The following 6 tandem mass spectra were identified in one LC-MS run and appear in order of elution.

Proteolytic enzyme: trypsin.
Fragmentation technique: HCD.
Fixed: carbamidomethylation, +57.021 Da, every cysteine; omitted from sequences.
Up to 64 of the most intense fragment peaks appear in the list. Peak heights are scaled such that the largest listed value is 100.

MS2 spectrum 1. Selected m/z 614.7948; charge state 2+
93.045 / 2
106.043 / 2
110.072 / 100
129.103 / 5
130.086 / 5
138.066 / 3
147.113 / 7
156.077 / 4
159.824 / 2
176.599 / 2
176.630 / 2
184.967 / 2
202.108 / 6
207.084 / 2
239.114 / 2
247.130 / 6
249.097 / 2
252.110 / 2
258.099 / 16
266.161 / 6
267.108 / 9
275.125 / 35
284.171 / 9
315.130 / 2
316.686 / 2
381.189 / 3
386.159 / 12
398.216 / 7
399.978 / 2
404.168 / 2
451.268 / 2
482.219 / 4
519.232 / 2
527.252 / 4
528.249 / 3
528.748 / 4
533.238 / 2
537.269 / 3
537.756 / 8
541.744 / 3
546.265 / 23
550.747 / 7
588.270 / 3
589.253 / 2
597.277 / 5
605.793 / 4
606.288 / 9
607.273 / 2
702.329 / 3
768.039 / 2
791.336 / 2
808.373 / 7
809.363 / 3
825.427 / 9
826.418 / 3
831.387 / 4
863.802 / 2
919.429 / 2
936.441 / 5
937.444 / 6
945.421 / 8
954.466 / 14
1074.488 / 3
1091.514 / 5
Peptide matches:
1. HHEGQLENHK, probability 99%
Modified residues: none
Molecular formula: C51H77N19O17
Matched intensity: 77%
Cleavages seen: 8 of 9
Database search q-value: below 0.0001
Order not fixed by the main ion series: G4-Q5
Peak identities:
93.045 / 2 <unassigned>
106.043 / 2 <unassigned>
110.072 / 100 <imm. H>
129.103 / 5 <y1-H2O>
130.086 / 5 <y1-NH3>
138.066 / 3 <unassigned>
147.113 / 7 <y1>
156.077 / 4 <unassigned>
159.824 / 2 <unassigned>
176.599 / 2 <unassigned>
176.630 / 2 <unassigned>
184.967 / 2 <unassigned>
202.108 / 6 <unassigned>
207.084 / 2 <unassigned>
239.114 / 2 <internal HE-CO>
247.130 / 6 <a2>
249.097 / 2 <internal HE-H2O>
252.110 / 2 <internal NH>
258.099 / 16 <unassigned>
266.161 / 6 <y2-H2O>
267.108 / 9 <internal HE>
275.125 / 35 <b2>
284.171 / 9 <y2>
315.130 / 2 <internal EGQ>
316.686 / 2 <unassigned>
381.189 / 3 <y3-NH3>
386.159 / 12 <b3-H2O>
398.216 / 7 <y3>
399.978 / 2 <unassigned>
404.168 / 2 <b3>
451.268 / 2 <unassigned>
482.219 / 4 <unassigned>
519.232 / 2 <unassigned>
527.252 / 4 <y4>
528.249 / 3 <unassigned>
528.748 / 4 <unassigned>
533.238 / 2 <b9-NH3++>
537.269 / 3 <y9-H2O++>
537.756 / 8 <y9-NH3++>
541.744 / 3 <b9++>
546.265 / 23 <y9++>
550.747 / 7 <unassigned>
588.270 / 3 <unassigned>
589.253 / 2 <b5>
597.277 / 5 <unassigned>
605.793 / 4 <precursor-H2O++>
606.288 / 9 <precursor-NH3++>
607.273 / 2 <unassigned>
702.329 / 3 <b6>
768.039 / 2 <unassigned>
791.336 / 2 <unassigned>
808.373 / 7 <unassigned>
809.363 / 3 <unassigned>
825.427 / 9 <y7>
826.418 / 3 <unassigned>
831.387 / 4 <b7>
863.802 / 2 <unassigned>
919.429 / 2 <unassigned>
936.441 / 5 <y8-H2O>
937.444 / 6 <y8-NH3>
945.421 / 8 <b8>
954.466 / 14 <y8>
1074.488 / 3 <y9-NH3>
1091.514 / 5 <y9>

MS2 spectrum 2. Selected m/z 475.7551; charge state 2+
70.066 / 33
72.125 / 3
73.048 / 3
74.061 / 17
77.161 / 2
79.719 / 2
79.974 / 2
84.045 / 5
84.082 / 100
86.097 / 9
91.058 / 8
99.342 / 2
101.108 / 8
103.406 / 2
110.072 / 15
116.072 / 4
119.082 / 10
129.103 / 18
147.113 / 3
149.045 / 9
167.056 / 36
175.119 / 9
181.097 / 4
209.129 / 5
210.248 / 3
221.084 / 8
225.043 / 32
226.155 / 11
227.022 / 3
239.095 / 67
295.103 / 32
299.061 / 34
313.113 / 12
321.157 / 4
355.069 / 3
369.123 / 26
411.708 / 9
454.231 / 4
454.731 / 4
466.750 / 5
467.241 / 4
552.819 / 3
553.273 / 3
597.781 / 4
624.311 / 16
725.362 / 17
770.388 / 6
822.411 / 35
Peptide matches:
1. KPTATNYR, probability 90%
Modified residues: none
Molecular formula: C41H67N13O13
Matched intensity: 42%
Cleavages seen: 5 of 7
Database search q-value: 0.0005
Order not fixed by the main ion series: T5-Y7
Peak identities:
70.066 / 33 <imm. P>
72.125 / 3 <unassigned>
73.048 / 3 <unassigned>
74.061 / 17 <imm. T>
77.161 / 2 <unassigned>
79.719 / 2 <unassigned>
79.974 / 2 <unassigned>
84.045 / 5 <unassigned>
84.082 / 100 <imm. K-NH3>
86.097 / 9 <unassigned>
91.058 / 8 <unassigned>
99.342 / 2 <unassigned>
101.108 / 8 <a1>
103.406 / 2 <unassigned>
110.072 / 15 <unassigned>
116.072 / 4 <unassigned>
119.082 / 10 <unassigned>
129.103 / 18 <unassigned>
147.113 / 3 <unassigned>
149.045 / 9 <unassigned>
167.056 / 36 <unassigned>
175.119 / 9 <y1>
181.097 / 4 <unassigned>
209.129 / 5 <b2-NH3>
210.248 / 3 <unassigned>
221.084 / 8 <unassigned>
225.043 / 32 <unassigned>
226.155 / 11 <b2>
227.022 / 3 <unassigned>
239.095 / 67 <unassigned>
295.103 / 32 <unassigned>
299.061 / 34 <unassigned>
313.113 / 12 <unassigned>
321.157 / 4 <y2-NH3>
355.069 / 3 <unassigned>
369.123 / 26 <unassigned>
411.708 / 9 <y7++>
454.231 / 4 <unassigned>
454.731 / 4 <unassigned>
466.750 / 5 <precursor-H2O++>
467.241 / 4 <precursor-NH3++>
552.819 / 3 <unassigned>
553.273 / 3 <y4>
597.781 / 4 <unassigned>
624.311 / 16 <y5>
725.362 / 17 <y6>
770.388 / 6 <unassigned>
822.411 / 35 <y7>

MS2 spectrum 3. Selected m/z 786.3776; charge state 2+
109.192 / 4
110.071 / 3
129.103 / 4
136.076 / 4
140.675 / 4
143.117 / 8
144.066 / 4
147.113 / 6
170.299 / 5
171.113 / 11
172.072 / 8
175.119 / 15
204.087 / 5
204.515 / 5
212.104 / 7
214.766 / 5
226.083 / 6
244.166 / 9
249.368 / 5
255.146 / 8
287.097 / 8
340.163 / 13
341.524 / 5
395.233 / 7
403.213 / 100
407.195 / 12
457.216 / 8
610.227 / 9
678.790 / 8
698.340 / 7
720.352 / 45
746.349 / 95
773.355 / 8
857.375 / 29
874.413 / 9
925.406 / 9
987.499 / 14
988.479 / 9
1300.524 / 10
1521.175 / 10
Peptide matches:
1. VANGDQLQPNQMEK, probability 90%
Modified residues: none
Molecular formula: C64H106N20O24S
Matched intensity: 40%
Cleavages seen: 6 of 13
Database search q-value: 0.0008
Order not fixed by the main ion series: V1-A2, N3-Q6, P9-Q11, M12-E13
Peak identities:
109.192 / 4 <unassigned>
110.071 / 3 <unassigned>
129.103 / 4 <y1-H2O>
136.076 / 4 <unassigned>
140.675 / 4 <unassigned>
143.117 / 8 <a2>
144.066 / 4 <unassigned>
147.113 / 6 <y1>
170.299 / 5 <unassigned>
171.113 / 11 <b2>
172.072 / 8 <unassigned>
175.119 / 15 <unassigned>
204.087 / 5 <unassigned>
204.515 / 5 <unassigned>
212.104 / 7 <unassigned>
214.766 / 5 <unassigned>
226.083 / 6 <unassigned>
244.166 / 9 <unassigned>
249.368 / 5 <unassigned>
255.146 / 8 <unassigned>
287.097 / 8 <internal NGD>
340.163 / 13 <internal QPN>
341.524 / 5 <unassigned>
395.233 / 7 <unassigned>
403.213 / 100 <unassigned>
407.195 / 12 <y3>
457.216 / 8 <unassigned>
610.227 / 9 <unassigned>
678.790 / 8 <unassigned>
698.340 / 7 <b7>
720.352 / 45 <unassigned>
746.349 / 95 <y6>
773.355 / 8 <unassigned>
857.375 / 29 <y7-NH3>
874.413 / 9 <y7>
925.406 / 9 <unassigned>
987.499 / 14 <y8>
988.479 / 9 <unassigned>
1300.524 / 10 <unassigned>
1521.175 / 10 <unassigned>

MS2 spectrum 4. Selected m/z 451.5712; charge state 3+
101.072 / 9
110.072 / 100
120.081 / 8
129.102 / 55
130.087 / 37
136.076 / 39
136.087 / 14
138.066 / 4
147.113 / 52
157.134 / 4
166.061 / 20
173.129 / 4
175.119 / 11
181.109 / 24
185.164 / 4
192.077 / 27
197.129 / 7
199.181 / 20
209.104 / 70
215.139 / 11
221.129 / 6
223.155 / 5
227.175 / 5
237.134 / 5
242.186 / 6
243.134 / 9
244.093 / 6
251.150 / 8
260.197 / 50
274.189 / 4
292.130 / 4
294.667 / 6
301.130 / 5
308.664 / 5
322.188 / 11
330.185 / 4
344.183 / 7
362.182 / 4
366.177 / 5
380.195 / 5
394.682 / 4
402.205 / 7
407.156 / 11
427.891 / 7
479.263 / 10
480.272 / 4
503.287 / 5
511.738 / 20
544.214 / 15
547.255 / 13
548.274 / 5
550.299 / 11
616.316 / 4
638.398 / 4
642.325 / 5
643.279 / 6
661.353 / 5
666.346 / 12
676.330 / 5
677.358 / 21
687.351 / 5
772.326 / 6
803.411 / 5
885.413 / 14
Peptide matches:
1. AHLEVHYQDLK, probability 99%
Modified residues: none
Molecular formula: C61H93N17O18
Matched intensity: 71%
Cleavages seen: 8 of 10
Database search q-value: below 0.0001
Order not fixed by the main ion series: E4-V5, Q8-D9
Peak identities:
101.072 / 9 <imm. Q>
110.072 / 100 <imm. H>
120.081 / 8 <unassigned>
129.102 / 55 <y1-H2O>
130.087 / 37 <y1-NH3>
136.076 / 39 <imm. Y>
136.087 / 14 <unassigned>
138.066 / 4 <unassigned>
147.113 / 52 <y1>
157.134 / 4 <unassigned>
166.061 / 20 <unassigned>
173.129 / 4 <unassigned>
175.119 / 11 <unassigned>
181.109 / 24 <a2>
185.164 / 4 <unassigned>
192.077 / 27 <unassigned>
197.129 / 7 <unassigned>
199.181 / 20 <unassigned>
209.104 / 70 <b2>
215.139 / 11 <internal LE-CO>
221.129 / 6 <unassigned>
223.155 / 5 <internal HL-CO>
227.175 / 5 <unassigned>
237.134 / 5 <internal VH>
242.186 / 6 <y2-H2O>
243.134 / 9 <internal LE>
244.093 / 6 <internal QD>
251.150 / 8 <internal HL>
260.197 / 50 <y2>
274.189 / 4 <unassigned>
292.130 / 4 <internal YQ>
294.667 / 6 <unassigned>
301.130 / 5 <internal HY>
308.664 / 5 <unassigned>
322.188 / 11 <b3>
330.185 / 4 <unassigned>
344.183 / 7 <b6++>
362.182 / 4 <internal HLE-H2O>
366.177 / 5 <internal EVH>
380.195 / 5 <internal HLE>
394.682 / 4 <unassigned>
402.205 / 7 <y6++>
407.156 / 11 <internal YQD>
427.891 / 7 <y10+++>
479.263 / 10 <internal HLEV>
480.272 / 4 <unassigned>
503.287 / 5 <y4>
511.738 / 20 <unassigned>
544.214 / 15 <internal HYQD>
547.255 / 13 <b9++>
548.274 / 5 <unassigned>
550.299 / 11 <b5>
616.316 / 4 <unassigned>
638.398 / 4 <unassigned>
642.325 / 5 <unassigned>
643.279 / 6 <unassigned>
661.353 / 5 <unassigned>
666.346 / 12 <y5>
676.330 / 5 <unassigned>
677.358 / 21 <unassigned>
687.351 / 5 <b6>
772.326 / 6 <unassigned>
803.411 / 5 <y6>
885.413 / 14 <unassigned>

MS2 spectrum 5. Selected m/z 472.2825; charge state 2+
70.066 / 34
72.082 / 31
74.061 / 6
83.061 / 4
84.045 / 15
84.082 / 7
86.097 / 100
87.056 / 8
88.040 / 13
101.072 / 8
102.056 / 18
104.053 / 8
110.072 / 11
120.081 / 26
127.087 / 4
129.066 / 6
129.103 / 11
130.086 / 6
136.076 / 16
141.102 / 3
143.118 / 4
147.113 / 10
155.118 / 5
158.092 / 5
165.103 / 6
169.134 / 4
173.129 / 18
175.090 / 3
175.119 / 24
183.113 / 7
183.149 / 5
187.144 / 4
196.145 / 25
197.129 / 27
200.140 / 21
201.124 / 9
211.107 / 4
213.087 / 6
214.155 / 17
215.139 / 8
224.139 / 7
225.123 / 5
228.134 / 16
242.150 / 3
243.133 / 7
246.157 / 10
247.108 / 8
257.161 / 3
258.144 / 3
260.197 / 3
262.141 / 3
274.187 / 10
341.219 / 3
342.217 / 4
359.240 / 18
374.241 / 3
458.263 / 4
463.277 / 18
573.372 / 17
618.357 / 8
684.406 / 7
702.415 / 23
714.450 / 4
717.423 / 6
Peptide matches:
1. QIETILAR, probability 98%
Modified residues: none
Molecular formula: C41H74N12O13
Matched intensity: 41%
Cleavages seen: 5 of 7
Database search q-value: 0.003
Order not fixed by the main ion series: Q1-I2, T4-I5
Peak identities:
70.066 / 34 <unassigned>
72.082 / 31 <unassigned>
74.061 / 6 <imm. T>
83.061 / 4 <unassigned>
84.045 / 15 <imm. E-H2O>
84.082 / 7 <unassigned>
86.097 / 100 <imm. L/I>
87.056 / 8 <unassigned>
88.040 / 13 <unassigned>
101.072 / 8 <a1>
102.056 / 18 <imm. E>
104.053 / 8 <unassigned>
110.072 / 11 <unassigned>
120.081 / 26 <unassigned>
127.087 / 4 <unassigned>
129.066 / 6 <unassigned>
129.103 / 11 <unassigned>
130.086 / 6 <unassigned>
136.076 / 16 <unassigned>
141.102 / 3 <unassigned>
143.118 / 4 <unassigned>
147.113 / 10 <unassigned>
155.118 / 5 <unassigned>
158.092 / 5 <y1-NH3>
165.103 / 6 <unassigned>
169.134 / 4 <unassigned>
173.129 / 18 <unassigned>
175.090 / 3 <unassigned>
175.119 / 24 <y1>
183.113 / 7 <unassigned>
183.149 / 5 <unassigned>
187.144 / 4 <unassigned>
196.145 / 25 <unassigned>
197.129 / 27 <unassigned>
200.140 / 21 <unassigned>
201.124 / 9 <unassigned>
211.107 / 4 <unassigned>
213.087 / 6 <unassigned>
214.155 / 17 <a2>
215.139 / 8 <unassigned>
224.139 / 7 <b2-H2O>
225.123 / 5 <b2-NH3>
228.134 / 16 <unassigned>
242.150 / 3 <b2>
243.133 / 7 <unassigned>
246.157 / 10 <y2>
247.108 / 8 <unassigned>
257.161 / 3 <unassigned>
258.144 / 3 <unassigned>
260.197 / 3 <unassigned>
262.141 / 3 <unassigned>
274.187 / 10 <unassigned>
341.219 / 3 <unassigned>
342.217 / 4 <y3-NH3>
359.240 / 18 <y3>
374.241 / 3 <unassigned>
458.263 / 4 <unassigned>
463.277 / 18 <precursor-H2O++>
573.372 / 17 <y5>
618.357 / 8 <unassigned>
684.406 / 7 <y6-H2O>
702.415 / 23 <y6>
714.450 / 4 <unassigned>
717.423 / 6 <unassigned>

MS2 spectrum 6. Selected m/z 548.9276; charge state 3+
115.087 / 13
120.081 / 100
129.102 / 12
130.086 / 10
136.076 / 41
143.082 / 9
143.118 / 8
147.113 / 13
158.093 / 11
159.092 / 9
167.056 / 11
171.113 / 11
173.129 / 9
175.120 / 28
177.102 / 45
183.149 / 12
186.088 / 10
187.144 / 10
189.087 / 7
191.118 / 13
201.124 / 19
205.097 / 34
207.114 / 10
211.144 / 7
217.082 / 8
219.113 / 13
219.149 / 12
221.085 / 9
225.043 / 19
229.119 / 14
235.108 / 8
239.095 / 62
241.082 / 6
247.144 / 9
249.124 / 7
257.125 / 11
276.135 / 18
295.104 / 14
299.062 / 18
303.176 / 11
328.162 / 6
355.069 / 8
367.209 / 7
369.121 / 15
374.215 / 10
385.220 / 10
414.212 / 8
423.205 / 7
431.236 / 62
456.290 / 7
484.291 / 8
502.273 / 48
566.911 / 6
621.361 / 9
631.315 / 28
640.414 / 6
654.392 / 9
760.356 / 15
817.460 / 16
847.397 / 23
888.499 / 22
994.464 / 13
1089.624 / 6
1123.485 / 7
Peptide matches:
1. GFAFVEFSEEAGAQR, probability 99%
Modified residues: none
Molecular formula: C74H105N19O24
Matched intensity: 57%
Cleavages seen: 12 of 14
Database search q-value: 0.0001
Order not fixed by the main ion series: G1-F2, V5-E6
Peak identities:
115.087 / 13 <unassigned>
120.081 / 100 <imm. F>
129.102 / 12 <unassigned>
130.086 / 10 <unassigned>
136.076 / 41 <unassigned>
143.082 / 9 <unassigned>
143.118 / 8 <unassigned>
147.113 / 13 <unassigned>
158.093 / 11 <y1-NH3>
159.092 / 9 <unassigned>
167.056 / 11 <unassigned>
171.113 / 11 <unassigned>
173.129 / 9 <unassigned>
175.120 / 28 <y1>
177.102 / 45 <a2>
183.149 / 12 <unassigned>
186.088 / 10 <unassigned>
187.144 / 10 <unassigned>
189.087 / 7 <internal SE-CO>
191.118 / 13 <internal FA-CO>
201.124 / 19 <internal VE-CO>
205.097 / 34 <b2>
207.114 / 10 <internal FS-CO>
211.144 / 7 <unassigned>
217.082 / 8 <internal SE>
219.113 / 13 <internal FA>
219.149 / 12 <internal FV-CO>
221.085 / 9 <unassigned>
225.043 / 19 <unassigned>
229.119 / 14 <internal VE>
235.108 / 8 <internal FS>
239.095 / 62 <unassigned>
241.082 / 6 <unassigned>
247.144 / 9 <internal FV>
249.124 / 7 <unassigned>
257.125 / 11 <internal GAQ>
276.135 / 18 <b3>
295.104 / 14 <unassigned>
299.062 / 18 <unassigned>
303.176 / 11 <y2>
328.162 / 6 <internal AGAQ>
355.069 / 8 <unassigned>
367.209 / 7 <unassigned>
369.121 / 15 <unassigned>
374.215 / 10 <y3>
385.220 / 10 <unassigned>
414.212 / 8 <y4-NH3>
423.205 / 7 <b4>
431.236 / 62 <y4>
456.290 / 7 <unassigned>
484.291 / 8 <unassigned>
502.273 / 48 <y5>
566.911 / 6 <unassigned>
621.361 / 9 <unassigned>
631.315 / 28 <y6>
640.414 / 6 <unassigned>
654.392 / 9 <unassigned>
760.356 / 15 <y7>
817.460 / 16 <unassigned>
847.397 / 23 <y8>
888.499 / 22 <unassigned>
994.464 / 13 <y9>
1089.624 / 6 <unassigned>
1123.485 / 7 <unassigned>